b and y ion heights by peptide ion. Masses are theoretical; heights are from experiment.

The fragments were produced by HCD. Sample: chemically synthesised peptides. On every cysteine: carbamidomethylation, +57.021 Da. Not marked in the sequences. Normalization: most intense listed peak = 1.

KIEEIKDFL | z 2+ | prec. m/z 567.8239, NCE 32
BEGIN PEAKS
> 132.102   0.21 [y1]
> 242.186   0.55 [b2]
> 279.170   0.55 [y2]
> 371.229   0.24 [b3]
> 394.197   0.03 [y3]
> 428.742   0.45 [b7++]
> 500.271   0.31 [b4]
> 502.277   0.59 [b8++]
> 522.292   1.00 [y4]
> 613.356   0.55 [b5]
> 635.376   0.48 [y5]
> 741.451   0.24 [b6]
> 764.419   0.21 [y6]
> 856.477   0.41 [b7]
> 893.461   0.97 [y7]
> 1003.546   0.10 [b8]
> 1006.546   0.41 [y8]
END PEAKS

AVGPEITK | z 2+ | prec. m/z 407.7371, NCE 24
BEGIN PEAKS
> 147.113   0.01 [y1]
> 171.113   0.26 [b2]
> 228.134   0.03 [b3]
> 248.160   0.03 [y2]
> 294.174   0.04 [y5++]
> 322.684   0.08 [y6++]
> 361.245   0.03 [y3]
> 372.219   0.05 [y7++]
> 490.287   0.01 [y4]
> 587.340   0.06 [y5]
> 644.361   1.00 [y6]
> 743.430   0.02 [y7]
END PEAKS

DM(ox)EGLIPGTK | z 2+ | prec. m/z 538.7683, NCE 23
BEGIN PEAKS
> 147.113   0.01 [y1]
> 263.070   0.29 [b2]
> 305.182   0.03 [y3]
> 392.112   0.14 [b3]
> 402.235   1.00 [y4]
> 449.134   0.07 [b4]
> 481.255   0.06 [y9++]
> 515.319   0.17 [y5]
> 562.218   0.22 [b5]
> 628.403   0.07 [y6]
> 675.302   0.30 [b6]
> 685.424   0.33 [y7]
> 814.467   0.49 [y8]
END PEAKS

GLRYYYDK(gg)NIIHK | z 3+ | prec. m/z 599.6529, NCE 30
BEGIN PEAKS
> 147.113   0.66 [y1]
> 171.113   0.06 [b2]
> 284.172   1.00 [y2]
> 312.695   0.04 [y5++]
> 327.174   0.03 [b5++]
> 327.214   0.19 [b3]
> 397.256   0.51 [y3]
> 433.764   0.37 [y6++]
> 466.219   0.03 [b7++]
> 490.277   0.19 [b4]
> 491.277   0.18 [y7++]
> 510.340   0.32 [y4]
> 572.809   0.16 [y8++]
> 587.288   0.25 [b8++]
> 624.383   0.71 [y5]
> 644.309   0.24 [b9++]
> 653.341   0.87 [b5]
> 654.341   0.25 [y9++]
> 700.852   0.25 [b10++]
> 735.872   0.03 [y10++]
> 757.394   0.05 [b11++]
> 813.923   0.10 [y11++]
> 816.404   0.56 [b6]
> 825.923   0.37 [b12++]
> 866.521   0.18 [y6]
> 870.465   0.06 [y12++]
> 931.431   0.99 [b7]
> 981.548   0.29 [y7]
> 1144.611   0.05 [y8]
> 1173.569   0.08 [b8]
> 1287.612   0.04 [b9]
> 1400.696   0.06 [b10]
> 1513.780   0.04 [b11]
END PEAKS

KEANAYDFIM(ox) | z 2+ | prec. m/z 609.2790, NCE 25
BEGIN PEAKS
> 166.053   1.00 [y1]
> 279.137   0.24 [y2]
> 329.182   0.02 [b3]
> 396.680   0.02 [b7++]
> 426.206   0.06 [y3]
> 443.225   0.02 [b4]
> 470.214   0.03 [b8++]
> 514.262   0.05 [b5]
> 526.756   0.01 [b9++]
> 541.233   0.04 [y4]
> 677.325   0.07 [b6]
> 704.296   0.03 [y5]
> 775.333   0.02 [y6]
> 792.352   0.11 [b7]
> 939.421   0.26 [b8]
> 1052.505   0.45 [b9]
END PEAKS

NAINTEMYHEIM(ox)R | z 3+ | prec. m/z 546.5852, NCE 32
BEGIN PEAKS
> 175.119   0.20 [y1]
> 186.087   1.00 [b2]
> 299.171   0.44 [b3]
> 322.154   0.11 [y2]
> 351.174   0.20 [y5++]
> 413.214   0.02 [b4]
> 432.705   0.11 [y6++]
> 435.238   0.15 [y3]
> 498.225   0.20 [y7++]
> 562.747   0.20 [y8++]
> 564.281   0.31 [y4]
> 613.271   0.41 [y9++]
> 643.305   0.02 [b6]
> 670.292   0.85 [y10++]
> 701.340   0.41 [y5]
> 726.834   0.44 [y11++]
> 732.318   0.08 [b12++]
> 762.353   0.08 [y12++]
> 864.403   0.30 [y6]
> 995.444   0.20 [y7]
> 1124.486   0.08 [y8]
> 1225.534   0.07 [y9]
> 1339.577   0.02 [y10]
END PEAKS

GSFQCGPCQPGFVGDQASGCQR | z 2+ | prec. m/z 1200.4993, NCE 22
BEGIN PEAKS
> 175.119   0.13 [y1]
> 303.178   0.05 [y2]
> 420.188   0.03 [b4]
> 463.208   0.03 [y3]
> 520.230   0.13 [y4]
> 580.218   0.10 [b5]
> 607.262   0.20 [y5]
> 637.240   0.08 [b6]
> 678.299   0.13 [y6]
> 806.357   0.18 [y7]
> 882.383   0.08 [y16++]
> 894.323   0.09 [b8]
> 910.894   0.12 [y17++]
> 921.384   0.04 [y8]
> 978.406   0.53 [y9]
> 990.909   0.26 [y18++]
> 1022.382   0.63 [b9]
> 1054.938   0.10 [y19++]
> 1077.474   0.21 [y10]
> 1119.435   0.03 [b10]
> 1128.473   0.10 [y20++]
> 1171.989   0.02 [y21++]
> 1176.456   0.05 [b11]
> 1224.543   0.05 [y11]
> 1281.564   0.05 [y12]
> 1323.525   0.11 [b12]
> 1378.617   1.00 [y13]
> 1422.593   0.22 [b13]
> 1479.614   0.02 [b14]
> 1506.675   0.08 [y14]
> 1594.641   0.08 [b15]
> 1722.700   0.03 [b16]
> 1763.759   0.07 [y16]
> 1793.737   0.05 [b17]
> 1820.780   0.10 [y17]
> 1880.769   0.04 [b18]
> 1980.811   0.02 [y18]
END PEAKS

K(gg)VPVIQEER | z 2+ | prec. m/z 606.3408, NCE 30
BEGIN PEAKS
> 175.119   0.02 [y1]
> 304.162   0.01 [y2]
> 342.214   0.16 [b2]
> 435.738   0.09 [y7++]
> 561.263   0.03 [y4]
> 674.347   0.06 [y5]
> 773.415   0.02 [y6]
> 870.468   1.00 [y7]
> 969.536   0.01 [y8]
END PEAKS

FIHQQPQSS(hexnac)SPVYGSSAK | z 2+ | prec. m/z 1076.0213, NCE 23
BEGIN PEAKS
> 218.150   0.01 [y2]
> 305.182   0.03 [y3]
> 392.214   0.01 [y4]
> 398.219   0.25 [b3]
> 449.235   0.11 [y5]
> 526.277   0.27 [b4]
> 612.299   0.16 [y6]
> 654.336   1.00 [b5]
> 808.420   0.18 [y8]
> 879.447   0.08 [b7]
> 895.452   0.09 [y9]
> 945.945   0.50 [y16++]
> 966.479   0.21 [b8]
> 1185.563   0.02 [y10]
> 1272.595   0.05 [y11]
> 1343.623   0.05 [b10]
> 1497.707   0.38 [y13]
> 1539.744   0.02 [b12]
> 1625.765   0.07 [y14]
> 1753.824   0.05 [y15]
END PEAKS

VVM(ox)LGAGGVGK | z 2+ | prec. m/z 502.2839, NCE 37
BEGIN PEAKS
> 147.113   0.09 [y1]
> 199.144   0.57 [b2]
> 204.134   0.53 [y2]
> 303.203   0.16 [y3]
> 346.180   0.38 [b3]
> 360.224   0.18 [y4]
> 403.215   0.06 [y9++]
> 417.246   0.39 [y5]
> 452.750   0.02 [y10++]
> 488.283   0.22 [y6]
> 545.304   1.00 [y7]
> 658.388   0.67 [y8]
> 805.424   0.28 [y9]
> 904.492   0.02 [y10]
END PEAKS

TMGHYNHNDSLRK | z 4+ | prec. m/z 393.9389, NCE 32
BEGIN PEAKS
> 147.113   0.15 [y1]
> 214.092   0.04 [b4++]
> 233.095   0.15 [b2]
> 252.169   0.33 [y4++]
> 290.491   0.07 [y7+++]
> 303.214   0.22 [y2]
> 309.682   0.04 [y5++]
> 366.704   0.13 [y6++]
> 416.298   0.30 [y3]
> 427.176   0.07 [b4]
> 428.546   0.30 [y10+++]
> 435.233   0.46 [y7++]
> 447.553   0.24 [y11+++]
> 491.233   0.07 [y12+++]
> 492.254   0.13 [y8++]
> 503.330   1.00 [y4]
> 573.786   0.59 [y9++]
> 618.357   0.78 [y5]
> 642.316   0.11 [y10++]
> 670.826   0.28 [y11++]
> 732.400   0.80 [y6]
> 869.459   0.22 [y7]
> 983.502   0.11 [y8]
> 1146.565   0.11 [y9]
END PEAKS